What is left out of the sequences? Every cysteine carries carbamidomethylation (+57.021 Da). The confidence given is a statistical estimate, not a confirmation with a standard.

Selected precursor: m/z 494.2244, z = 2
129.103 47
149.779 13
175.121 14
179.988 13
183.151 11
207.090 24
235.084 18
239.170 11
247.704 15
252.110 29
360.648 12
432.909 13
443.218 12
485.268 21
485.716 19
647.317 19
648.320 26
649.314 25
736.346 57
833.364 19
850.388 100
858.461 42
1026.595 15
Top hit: HNSGGLCSR
Estimated confidence: 0.99
Could also be: none found
PTMs: only the fixed ones; Elemental formula: C37H62N16O14S; Calculated monoisotopic mass: 986.4352 Da; Precursor error: -1.0 ppm; Intensity explained: 49%; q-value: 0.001; Species: Trichoplusia ni; Measured neutral mass: 986.434 Da
Peak labels:
ion	m/z
y1	175.121
b2-NH3	235.084
b2	252.110
prec-NH3++	485.716
y6	649.314
y7	736.346
y8-NH3	833.364
y8	850.388

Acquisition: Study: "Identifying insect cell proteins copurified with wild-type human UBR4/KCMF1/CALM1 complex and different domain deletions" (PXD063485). Species of origin: Trichoplusia ni. Conditions of this sample: strain: High Five cells; material: purified recombinant human UBR4/KCMF1/CALM1 complex with copurified insect proteins; extract: HisTrap affinity and size-exclusion purification. Digestion enzyme: trypsin. Acquisition details: instrument Orbitrap Exploris 480, fragmentation HCD.